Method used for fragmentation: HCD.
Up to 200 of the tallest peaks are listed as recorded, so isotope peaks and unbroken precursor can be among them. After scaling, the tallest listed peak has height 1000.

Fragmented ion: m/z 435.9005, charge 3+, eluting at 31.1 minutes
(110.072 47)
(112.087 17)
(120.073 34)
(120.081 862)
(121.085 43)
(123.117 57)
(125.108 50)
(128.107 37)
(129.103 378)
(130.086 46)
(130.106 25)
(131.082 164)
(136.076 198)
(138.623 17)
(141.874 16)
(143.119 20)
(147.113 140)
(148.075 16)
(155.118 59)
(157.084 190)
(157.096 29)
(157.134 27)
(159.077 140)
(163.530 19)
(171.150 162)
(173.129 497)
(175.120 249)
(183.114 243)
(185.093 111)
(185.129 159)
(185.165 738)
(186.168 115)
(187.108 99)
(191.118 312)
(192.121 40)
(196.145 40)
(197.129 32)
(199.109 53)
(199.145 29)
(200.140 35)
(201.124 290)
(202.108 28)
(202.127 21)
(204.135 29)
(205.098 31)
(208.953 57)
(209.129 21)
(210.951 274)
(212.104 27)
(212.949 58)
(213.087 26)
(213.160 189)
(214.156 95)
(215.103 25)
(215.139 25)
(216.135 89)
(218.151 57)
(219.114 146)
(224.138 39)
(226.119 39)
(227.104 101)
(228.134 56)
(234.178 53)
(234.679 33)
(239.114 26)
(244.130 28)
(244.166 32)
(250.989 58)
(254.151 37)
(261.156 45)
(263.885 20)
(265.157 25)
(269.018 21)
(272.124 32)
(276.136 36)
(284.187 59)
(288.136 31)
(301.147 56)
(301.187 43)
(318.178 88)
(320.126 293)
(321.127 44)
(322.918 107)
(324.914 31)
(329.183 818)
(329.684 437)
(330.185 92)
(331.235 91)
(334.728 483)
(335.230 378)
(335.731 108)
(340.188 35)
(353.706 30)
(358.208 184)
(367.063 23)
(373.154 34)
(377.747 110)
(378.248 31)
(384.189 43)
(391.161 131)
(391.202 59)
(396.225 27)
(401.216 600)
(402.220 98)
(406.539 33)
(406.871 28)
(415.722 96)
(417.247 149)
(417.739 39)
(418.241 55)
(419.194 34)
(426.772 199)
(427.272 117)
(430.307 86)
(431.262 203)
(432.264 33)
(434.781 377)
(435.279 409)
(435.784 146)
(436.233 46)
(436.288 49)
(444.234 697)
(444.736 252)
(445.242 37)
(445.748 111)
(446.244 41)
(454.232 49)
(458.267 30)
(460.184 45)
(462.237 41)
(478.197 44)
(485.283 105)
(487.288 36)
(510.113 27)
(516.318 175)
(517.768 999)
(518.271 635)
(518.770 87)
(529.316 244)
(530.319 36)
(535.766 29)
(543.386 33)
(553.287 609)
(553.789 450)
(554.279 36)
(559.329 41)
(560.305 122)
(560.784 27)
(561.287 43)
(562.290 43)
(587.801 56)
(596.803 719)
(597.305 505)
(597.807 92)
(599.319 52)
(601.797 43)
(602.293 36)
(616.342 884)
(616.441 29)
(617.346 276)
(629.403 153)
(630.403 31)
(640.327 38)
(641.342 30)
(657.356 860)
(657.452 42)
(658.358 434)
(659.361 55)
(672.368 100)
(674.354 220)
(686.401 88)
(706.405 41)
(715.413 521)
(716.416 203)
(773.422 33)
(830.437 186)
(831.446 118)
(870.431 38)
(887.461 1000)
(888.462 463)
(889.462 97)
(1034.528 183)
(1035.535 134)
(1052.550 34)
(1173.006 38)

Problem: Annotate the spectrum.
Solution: 175.12: y1, 401.22: y3, 529.32: y4, 265.16: y4(2+), 616.34: y5, 715.41: y6, 358.21: y6(2+), 830.44: y7, 415.72: y7(2+), 887.46: y8, 444.23: y8(2+), 1034.53: y9, 517.77: y9(2+), 553.29: y10(2+), 596.80: y11(2+), 201.12: b2, 384.19: y3-NH3, 599.32: y5-NH3, 870.43: y8-NH3, 587.80: y11-H2O(2+), 183.11: b2-H2O, 254.15: b3-H2O, 173.13: a2, 244.17: a3, 131.08: internal SA-CO, 159.08: internal SA, 187.11: internal VS, 191.12: internal AF-CO, 199.11: internal PE-CO, 205.10: internal FG, 215.10: internal DV, 216.14: internal SK, 219.11: internal AF, 227.10: internal PE, 272.12: internal GDV, 276.14: internal AFG, 320.13: internal FGD, 391.16: internal AFGD, 419.19: internal FGDV, 112.09: imm. R-NH3, 120.08: imm. F, 121.09: imm. F+i, 192.12: internal AF-CO+i, 202.13: b2+i, 321.13: internal FGD+i, 402.22: y3+i, 444.74: y8(2+)+i, 518.27: y9(2+)+i, 518.77: y9(2+)+2i, 530.32: y4+i, 553.79: y10(2+)+i, 597.31: y11(2+)+i, 597.81: y11(2+)+2i, 617.35: y5+i, 716.42: y6+i, 831.45: y7+i, 888.46: y8+i, 889.46: y8+2i, 1035.54: y9+i

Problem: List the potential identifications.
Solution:
1. LSAFGDVSKPER [high, 99%]